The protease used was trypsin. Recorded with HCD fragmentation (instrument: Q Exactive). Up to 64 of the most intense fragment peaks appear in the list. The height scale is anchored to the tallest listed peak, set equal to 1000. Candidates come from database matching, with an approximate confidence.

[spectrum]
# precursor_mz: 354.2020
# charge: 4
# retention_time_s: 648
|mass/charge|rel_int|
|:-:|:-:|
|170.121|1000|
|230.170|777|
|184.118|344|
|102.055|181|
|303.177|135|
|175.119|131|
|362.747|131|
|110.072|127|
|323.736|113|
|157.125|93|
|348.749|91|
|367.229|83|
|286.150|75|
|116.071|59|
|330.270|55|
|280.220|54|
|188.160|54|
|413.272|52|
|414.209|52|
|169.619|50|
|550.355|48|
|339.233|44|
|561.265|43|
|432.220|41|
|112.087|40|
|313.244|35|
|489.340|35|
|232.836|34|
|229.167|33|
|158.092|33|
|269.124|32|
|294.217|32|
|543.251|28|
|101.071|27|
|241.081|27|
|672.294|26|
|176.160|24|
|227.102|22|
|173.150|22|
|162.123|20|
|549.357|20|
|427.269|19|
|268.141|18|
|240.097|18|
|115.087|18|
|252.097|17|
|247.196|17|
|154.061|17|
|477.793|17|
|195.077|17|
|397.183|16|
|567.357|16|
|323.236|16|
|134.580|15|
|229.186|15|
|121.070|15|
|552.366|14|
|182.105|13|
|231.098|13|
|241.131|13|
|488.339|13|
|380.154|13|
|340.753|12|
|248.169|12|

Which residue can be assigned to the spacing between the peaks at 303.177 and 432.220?
With a residue mass of 129.043, glutamate (E) matches the gap of 129.043.

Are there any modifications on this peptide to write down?
Yes. Modification entry: a TMT 6/10/11-plex tag on the N-terminus and a TMT 6/10/11-plex tag on K2.

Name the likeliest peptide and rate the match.
[TMT6plex]-HK[TMT6plex]EEEQR [0.99]

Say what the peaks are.
230.170: tag ion; 184.118: b1++; 102.055: imm E; 303.177: y2; 175.119: y1; 362.747: b2++; 110.072: imm H; 367.229: b1; 286.150: y2-NH3; 414.209: y3-H2O; 339.233: a1; 561.265: y4; 432.220: y3; 112.087: imm R-NH3; 158.092: y1-NH3; 543.251: y4-H2O; 101.071: imm Q; 672.294: y5-H2O; 427.269: b3++

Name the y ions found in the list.
y1, y2, y3 and y4.

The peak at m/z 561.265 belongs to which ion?
Peak m/z 561.265 -> y4: the last 4 residues (EEQR), charge 1+.

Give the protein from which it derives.
Outer mitochondrial membrane lipid metabolism regulator OPA3 (OPA3, G1SU50), residues 110 to 116.

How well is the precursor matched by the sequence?
A theoretical m/z of 354.2017 puts the error at +0.8 ppm.